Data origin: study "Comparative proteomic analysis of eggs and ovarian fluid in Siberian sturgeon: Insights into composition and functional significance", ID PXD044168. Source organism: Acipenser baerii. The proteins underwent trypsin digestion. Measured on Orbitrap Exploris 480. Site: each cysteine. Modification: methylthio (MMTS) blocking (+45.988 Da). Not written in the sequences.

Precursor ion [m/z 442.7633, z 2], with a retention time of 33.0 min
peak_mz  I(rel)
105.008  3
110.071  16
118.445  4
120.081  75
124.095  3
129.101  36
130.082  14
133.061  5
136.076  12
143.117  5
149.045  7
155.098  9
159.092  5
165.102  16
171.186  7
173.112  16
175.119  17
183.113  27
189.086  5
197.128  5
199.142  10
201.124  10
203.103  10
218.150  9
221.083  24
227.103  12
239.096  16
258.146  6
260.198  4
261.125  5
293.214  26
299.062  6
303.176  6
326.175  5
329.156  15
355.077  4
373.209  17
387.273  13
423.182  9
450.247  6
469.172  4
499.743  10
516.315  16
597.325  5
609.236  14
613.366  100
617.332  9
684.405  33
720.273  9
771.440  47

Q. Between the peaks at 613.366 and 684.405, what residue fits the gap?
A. The peaks are 71.039 apart, matching alanine (A) with residue mass 71.037.

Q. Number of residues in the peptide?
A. Number of residues: 8.

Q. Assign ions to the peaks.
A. {"175.119": "y(1)+", "387.273": "y(3)+", "516.315": "y(4)+", "613.366": "y(5)+", "684.405": "y(6)+", "771.440": "y(7)+", "201.124": "b(2)+", "597.325": "b(6)+", "183.113": "b(2)-H2O+"}

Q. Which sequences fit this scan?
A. LSAPEVLR, 99%

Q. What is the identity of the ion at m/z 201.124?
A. Assignment for m/z 201.124: b(2)+, i.e. the first 2 residues (LS), charge 1+.